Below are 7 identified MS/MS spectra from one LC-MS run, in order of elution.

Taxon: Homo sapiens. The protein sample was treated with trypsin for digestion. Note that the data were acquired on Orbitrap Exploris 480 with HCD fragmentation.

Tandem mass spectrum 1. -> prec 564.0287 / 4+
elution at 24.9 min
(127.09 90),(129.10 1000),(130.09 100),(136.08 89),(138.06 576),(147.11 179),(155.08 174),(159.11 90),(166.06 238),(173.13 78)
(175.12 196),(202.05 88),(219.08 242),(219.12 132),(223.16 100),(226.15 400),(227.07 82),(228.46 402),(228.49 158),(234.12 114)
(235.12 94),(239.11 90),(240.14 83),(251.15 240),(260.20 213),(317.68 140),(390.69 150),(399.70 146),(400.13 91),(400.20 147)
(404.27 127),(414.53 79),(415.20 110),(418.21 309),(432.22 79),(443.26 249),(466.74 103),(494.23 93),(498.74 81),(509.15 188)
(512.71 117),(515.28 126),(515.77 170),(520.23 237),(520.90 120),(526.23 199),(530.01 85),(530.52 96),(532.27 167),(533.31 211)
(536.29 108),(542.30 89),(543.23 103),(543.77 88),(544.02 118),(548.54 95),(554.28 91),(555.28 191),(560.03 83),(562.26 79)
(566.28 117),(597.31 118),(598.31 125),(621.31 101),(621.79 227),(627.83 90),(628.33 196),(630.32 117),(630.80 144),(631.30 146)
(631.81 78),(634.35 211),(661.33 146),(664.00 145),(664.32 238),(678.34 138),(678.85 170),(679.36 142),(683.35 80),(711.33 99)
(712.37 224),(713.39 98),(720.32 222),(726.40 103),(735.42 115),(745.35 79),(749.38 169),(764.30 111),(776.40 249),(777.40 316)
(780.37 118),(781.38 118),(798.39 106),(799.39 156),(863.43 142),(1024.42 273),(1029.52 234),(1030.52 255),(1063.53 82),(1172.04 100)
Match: QDGPM[Oxidation]PKPHSVSLNDTETRK - 90%
Assigned peaks: [(129.10, "y1-18"), (634.35, "y5"), (533.31, "y4"), (147.11, "y1"), (749.38, "y6"), (532.27, "y9^2"), (631.30, "b12-17^2 13C"), (630.80, "b12-17^2"), (863.43, "y7"), (317.68, "y5^2"), (404.27, "y3"), (130.09, "y1-17"), (1063.53, "y9"), (227.07, "b2-17"), (432.22, "y7^2")]

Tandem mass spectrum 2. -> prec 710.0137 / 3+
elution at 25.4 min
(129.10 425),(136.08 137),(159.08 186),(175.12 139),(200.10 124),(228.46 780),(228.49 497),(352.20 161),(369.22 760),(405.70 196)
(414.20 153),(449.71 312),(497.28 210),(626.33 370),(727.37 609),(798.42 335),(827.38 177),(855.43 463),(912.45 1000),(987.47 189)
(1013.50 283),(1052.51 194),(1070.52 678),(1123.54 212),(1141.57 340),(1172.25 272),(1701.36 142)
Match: GEKEAAGTTAAAGTGGATEQPPR - 99%
Assigned peaks: [(912.45, "y9"), (369.22, "y3"), (1070.52, "y11"), (727.37, "y6"), (855.43, "y8"), (626.33, "y5"), (1141.57, "y12"), (798.42, "y7"), (449.71, "b10-18^2"), (1013.50, "y10"), (1123.54, "y12-18"), (497.28, "y4"), (1052.51, "y11-18"), (987.47, "b11"), (159.08, "a2"), (827.38, "b9-18"), (352.20, "y3-17"), (414.20, "b9-18^2"), (175.12, "y1"), (200.10, "int AAG")]

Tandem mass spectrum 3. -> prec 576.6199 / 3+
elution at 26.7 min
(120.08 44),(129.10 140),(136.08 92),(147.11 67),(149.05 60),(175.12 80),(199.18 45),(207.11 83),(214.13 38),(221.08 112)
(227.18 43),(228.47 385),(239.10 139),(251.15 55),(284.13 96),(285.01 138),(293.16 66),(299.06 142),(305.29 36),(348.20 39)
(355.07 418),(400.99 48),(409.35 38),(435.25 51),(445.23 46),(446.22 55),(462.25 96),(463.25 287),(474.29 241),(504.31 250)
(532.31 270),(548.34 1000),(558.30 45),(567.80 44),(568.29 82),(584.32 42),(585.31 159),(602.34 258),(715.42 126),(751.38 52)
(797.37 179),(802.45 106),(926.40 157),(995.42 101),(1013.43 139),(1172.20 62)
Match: SFRYENESLQNGRK - 90%
Assigned peaks: [(602.34, "y5"), (474.29, "y4"), (797.37, "b6"), (585.31, "y5-17"), (926.40, "b7"), (129.10, "y1-18"), (1013.43, "b8"), (715.42, "y6"), (802.45, "y7"), (995.42, "b8-18"), (136.08, "immonium Y"), (207.11, "a2"), (147.11, "y1"), (293.16, "y5-17^2"), (120.08, "immonium F")]

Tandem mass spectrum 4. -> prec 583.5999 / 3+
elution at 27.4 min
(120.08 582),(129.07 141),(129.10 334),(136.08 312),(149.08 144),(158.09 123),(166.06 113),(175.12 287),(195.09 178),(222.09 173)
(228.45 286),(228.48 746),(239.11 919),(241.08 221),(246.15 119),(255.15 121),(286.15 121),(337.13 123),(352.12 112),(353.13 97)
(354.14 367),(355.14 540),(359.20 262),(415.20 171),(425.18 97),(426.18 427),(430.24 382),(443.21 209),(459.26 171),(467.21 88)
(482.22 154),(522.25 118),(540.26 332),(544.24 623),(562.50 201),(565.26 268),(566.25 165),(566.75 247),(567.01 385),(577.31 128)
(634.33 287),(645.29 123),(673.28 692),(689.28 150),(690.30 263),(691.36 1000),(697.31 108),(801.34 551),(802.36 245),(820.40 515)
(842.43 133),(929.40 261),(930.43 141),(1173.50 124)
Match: REEEEQQEGGFASPR - 99%
Assigned peaks: [(691.36, "y7"), (673.28, "b5"), (544.24, "b4"), (120.08, "immonium F"), (801.34, "b6"), (820.40, "y8"), (430.24, "y4"), (634.33, "y6"), (175.12, "y1"), (359.20, "y3"), (929.40, "b7"), (415.20, "b3"), (577.31, "y5"), (158.09, "y1-17"), (645.29, "a5"), (286.15, "b2"), (255.15, "y2-17")]

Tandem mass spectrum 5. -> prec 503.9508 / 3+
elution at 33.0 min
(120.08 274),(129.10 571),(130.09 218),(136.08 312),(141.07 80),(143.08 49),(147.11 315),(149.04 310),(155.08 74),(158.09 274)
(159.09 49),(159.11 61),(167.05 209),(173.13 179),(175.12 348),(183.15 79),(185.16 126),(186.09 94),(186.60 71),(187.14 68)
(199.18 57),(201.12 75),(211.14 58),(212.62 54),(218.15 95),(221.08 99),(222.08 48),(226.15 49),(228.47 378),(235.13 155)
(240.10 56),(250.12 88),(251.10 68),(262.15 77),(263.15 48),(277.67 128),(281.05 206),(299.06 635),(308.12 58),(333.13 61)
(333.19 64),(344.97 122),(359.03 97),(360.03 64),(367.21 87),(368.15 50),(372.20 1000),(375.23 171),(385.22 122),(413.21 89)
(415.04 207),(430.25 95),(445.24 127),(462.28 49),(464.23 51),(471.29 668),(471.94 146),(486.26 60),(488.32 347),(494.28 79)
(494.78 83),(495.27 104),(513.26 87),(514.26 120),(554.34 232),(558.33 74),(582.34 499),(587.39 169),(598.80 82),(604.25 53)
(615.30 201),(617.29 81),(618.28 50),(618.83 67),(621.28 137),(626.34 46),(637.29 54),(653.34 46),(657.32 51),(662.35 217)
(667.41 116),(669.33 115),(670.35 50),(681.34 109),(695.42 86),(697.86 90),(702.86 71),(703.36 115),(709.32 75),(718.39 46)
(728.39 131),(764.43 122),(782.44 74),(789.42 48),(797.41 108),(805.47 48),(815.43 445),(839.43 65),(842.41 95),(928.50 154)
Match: RSQPLISLTEHTK - 99%
Assigned peaks: [(372.20, "b3"), (129.10, "y1-18"), (582.34, "b5"), (815.43, "y7"), (147.11, "y1"), (554.34, "a5"), (130.09, "y1-17"), (615.30, "y5"), (235.13, "b4^2"), (928.50, "y8"), (728.39, "y6"), (764.43, "b7-18"), (385.22, "y3"), (514.26, "y4"), (797.41, "y7-18"), (367.21, "y3-18"), (695.42, "b6"), (782.44, "b7"), (186.60, "b3^2"), (368.15, "int TEH")]

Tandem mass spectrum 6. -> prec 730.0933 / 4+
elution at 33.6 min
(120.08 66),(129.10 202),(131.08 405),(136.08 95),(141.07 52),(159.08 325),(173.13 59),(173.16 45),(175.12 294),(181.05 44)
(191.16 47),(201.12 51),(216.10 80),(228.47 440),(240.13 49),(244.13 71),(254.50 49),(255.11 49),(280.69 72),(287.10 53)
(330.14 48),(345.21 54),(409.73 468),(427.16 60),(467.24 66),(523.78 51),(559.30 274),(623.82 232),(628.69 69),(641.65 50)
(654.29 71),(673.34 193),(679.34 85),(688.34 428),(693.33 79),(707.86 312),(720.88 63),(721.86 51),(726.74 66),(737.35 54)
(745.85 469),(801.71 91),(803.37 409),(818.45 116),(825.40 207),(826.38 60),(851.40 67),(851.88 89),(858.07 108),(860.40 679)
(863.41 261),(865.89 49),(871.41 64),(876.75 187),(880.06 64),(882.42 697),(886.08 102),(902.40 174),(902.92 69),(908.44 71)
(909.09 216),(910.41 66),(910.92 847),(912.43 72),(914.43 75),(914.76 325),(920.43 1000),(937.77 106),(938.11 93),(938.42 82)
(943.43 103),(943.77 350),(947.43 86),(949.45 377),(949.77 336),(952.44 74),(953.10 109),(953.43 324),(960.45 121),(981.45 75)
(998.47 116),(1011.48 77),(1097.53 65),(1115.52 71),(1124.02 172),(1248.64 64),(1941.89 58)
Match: ASNGNARPETVTNDDEEALDEETKRR - 99%
Assigned peaks: [(920.43, "y24^3"), (910.92, "y15^2"), (882.42, "y23^3"), (860.40, "y14^2"), (745.85, "y12^2"), (409.73, "y6^2"), (688.34, "y11^2"), (803.37, "y13^2"), (131.08, "a2"), (949.45, "y25^3"), (159.08, "b2"), (175.12, "y1"), (559.30, "y9^2"), (863.41, "y22^3"), (623.82, "y10^2"), (825.40, "y21^3"), (902.40, "y15-17^2"), (1124.02, "y19^2"), (960.45, "y16^2"), (818.45, "y6"), (998.47, "b10"), (801.71, "y20^3"), (851.88, "y14-17^2"), (679.34, "y11-18^2"), (216.10, "int TN"), (981.45, "b10-17"), (280.69, "y4^2"), (1115.52, "y19-17^2"), (654.29, "b7-17"), (467.24, "y7^2"), (1097.53, "b11"), (427.16, "b5-17"), (173.13, "int TV-28"), (737.35, "y12-17^2"), (345.21, "y5^2"), (141.07, "b2-18"), (201.12, "int TV"), (523.78, "y8^2"), (255.11, "b3-18"), (330.14, "b4")]

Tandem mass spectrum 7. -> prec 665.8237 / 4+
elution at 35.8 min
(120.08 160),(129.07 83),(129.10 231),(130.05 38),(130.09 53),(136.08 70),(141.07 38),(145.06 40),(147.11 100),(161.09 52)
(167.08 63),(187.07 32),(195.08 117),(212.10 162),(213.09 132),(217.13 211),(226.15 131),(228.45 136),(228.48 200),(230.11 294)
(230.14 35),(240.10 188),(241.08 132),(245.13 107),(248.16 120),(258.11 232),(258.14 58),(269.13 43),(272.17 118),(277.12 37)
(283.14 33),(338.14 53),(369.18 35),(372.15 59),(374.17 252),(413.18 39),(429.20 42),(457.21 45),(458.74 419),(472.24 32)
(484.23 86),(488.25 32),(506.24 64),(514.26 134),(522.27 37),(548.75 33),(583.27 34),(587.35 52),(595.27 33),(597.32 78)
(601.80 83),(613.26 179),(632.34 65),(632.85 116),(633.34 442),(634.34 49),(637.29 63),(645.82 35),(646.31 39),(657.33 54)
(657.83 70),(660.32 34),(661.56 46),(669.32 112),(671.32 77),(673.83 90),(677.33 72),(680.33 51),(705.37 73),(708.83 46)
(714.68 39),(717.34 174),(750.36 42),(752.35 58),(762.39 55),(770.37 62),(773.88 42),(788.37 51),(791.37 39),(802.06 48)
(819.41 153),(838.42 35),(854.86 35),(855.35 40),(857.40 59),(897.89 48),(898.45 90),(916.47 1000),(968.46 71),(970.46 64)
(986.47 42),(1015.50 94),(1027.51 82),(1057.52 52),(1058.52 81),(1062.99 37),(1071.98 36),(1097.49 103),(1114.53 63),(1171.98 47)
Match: QEPFEPKEEISGSGTQPGGAKEETK - 99%
Assigned peaks: [(916.47, "y9"), (458.74, "y9^2"), (230.11, "a2"), (374.17, "int EPF"), (258.11, "b2"), (129.10, "y1-18"), (217.13, "int PF-28"), (240.10, "b2-18"), (613.26, "b5-18"), (717.34, "y15^2"), (212.10, "int PGG"), (120.08, "immonium F"), (819.41, "y8"), (514.26, "y10-17^2"), (241.08, "b2-17"), (226.15, "int PK"), (248.16, "y2"), (245.13, "int PF"), (1097.49, "b9-17"), (147.11, "y1"), (1015.50, "y20^2"), (673.83, "y14^2"), (898.45, "y9-18"), (484.23, "b8-18^2"), (601.80, "y12^2"), (129.07, "int GA"), (1027.51, "y10-17"), (597.32, "int PKEEI"), (705.37, "y6"), (677.33, "y20^3"), (506.24, "y4"), (258.14, "int KE"), (762.39, "y7"), (338.14, "b3-17"), (130.09, "y1-17"), (634.34, "y5"), (661.56, "p-17^4"), (708.83, "y15-17^2"), (773.88, "y16^2"), (145.06, "int SG"), (277.12, "int FE"), (838.42, "y17^2"), (548.75, "b9-18^2")]